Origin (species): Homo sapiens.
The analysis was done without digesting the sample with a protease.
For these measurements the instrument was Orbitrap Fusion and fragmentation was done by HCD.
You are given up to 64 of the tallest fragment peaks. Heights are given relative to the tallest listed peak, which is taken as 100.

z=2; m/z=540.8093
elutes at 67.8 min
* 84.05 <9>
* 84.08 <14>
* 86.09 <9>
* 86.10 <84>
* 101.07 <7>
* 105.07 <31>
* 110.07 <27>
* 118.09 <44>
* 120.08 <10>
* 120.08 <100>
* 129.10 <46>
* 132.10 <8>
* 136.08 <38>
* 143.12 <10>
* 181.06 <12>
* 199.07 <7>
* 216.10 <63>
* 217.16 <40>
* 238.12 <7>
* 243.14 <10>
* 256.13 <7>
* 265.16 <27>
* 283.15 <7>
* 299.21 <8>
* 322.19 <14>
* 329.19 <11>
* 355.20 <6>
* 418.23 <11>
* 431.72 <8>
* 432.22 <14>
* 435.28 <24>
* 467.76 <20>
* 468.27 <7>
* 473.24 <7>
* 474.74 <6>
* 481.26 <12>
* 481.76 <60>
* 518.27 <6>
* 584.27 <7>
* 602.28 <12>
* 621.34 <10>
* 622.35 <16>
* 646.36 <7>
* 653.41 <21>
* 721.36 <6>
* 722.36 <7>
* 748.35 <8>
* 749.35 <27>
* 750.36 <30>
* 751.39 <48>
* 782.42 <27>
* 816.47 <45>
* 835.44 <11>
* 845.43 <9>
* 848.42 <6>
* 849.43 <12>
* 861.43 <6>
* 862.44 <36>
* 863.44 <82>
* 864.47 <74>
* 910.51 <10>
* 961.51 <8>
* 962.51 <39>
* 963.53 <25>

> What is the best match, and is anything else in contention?
GLKPGTVYFV, secure, 99%

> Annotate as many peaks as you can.
120.08 imm(F), 86.10 imm(L/I), 816.47 b8, 118.09 y1, 136.08 imm(Y), 265.16 y2, 782.42 y7, 435.28 b5-H2O, 653.41 b7, 84.08 imm(K-NH3), 910.51 y8, 143.12 a2, 299.21 b3, 238.12 int(PGT-H2O), 256.13 int(PGT), 355.20 int(PGTV), 518.27 int(PGTVY)

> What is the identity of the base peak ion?
m/z 120.08 is imm(F): the immonium ion of phenylalanine.

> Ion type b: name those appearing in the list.
b3, b7 and b8.

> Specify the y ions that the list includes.
y1, y2, y7 and y8.